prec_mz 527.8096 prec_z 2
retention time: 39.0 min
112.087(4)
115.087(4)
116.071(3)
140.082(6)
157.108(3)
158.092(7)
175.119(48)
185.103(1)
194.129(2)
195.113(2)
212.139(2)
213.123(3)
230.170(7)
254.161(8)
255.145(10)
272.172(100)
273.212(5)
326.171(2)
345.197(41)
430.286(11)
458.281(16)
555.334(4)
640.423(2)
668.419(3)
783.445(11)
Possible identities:
* (+229.16)-DLPLDPR - very strong
Mods: a TMT 6/10/11-plex tag on the N-terminus
Formula: C44[13C]4H80N11[15N]O14
Precursor error: +2.4 ppm
Taxon: Mus musculus
Measured neutral mass: 1053.605 Da
Annotation: Imm-R-NH3 = 112.087, y1-H2O = 157.108, y1-NH3 = 158.092, y1 = 175.119, cleaved tag = 230.170, y2-H2O = 254.161, y2-NH3 = 255.145, y2 = 272.172, int PLD = 326.171, b1 = 345.197, a2 = 430.286, b2 = 458.281, b3 = 555.334, a4 = 640.423, b4 = 668.419, b5 = 783.445

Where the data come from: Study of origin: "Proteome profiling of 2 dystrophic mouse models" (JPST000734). Source species: Mus musculus. Sample conditions: strain: C57BL/6 background; material: tibialis anterior muscle; health: mixed: healthy and Duchenne muscular dystrophy models; time: 80 weeks of age; multiplexed genotypes: wild type, mdx, mdx52 (3 mice each); fraction: IEF fraction 21. Digestion protease: trypsin. The measurements used Q Exactive as the mass spectrometer and HCD for fragmentation.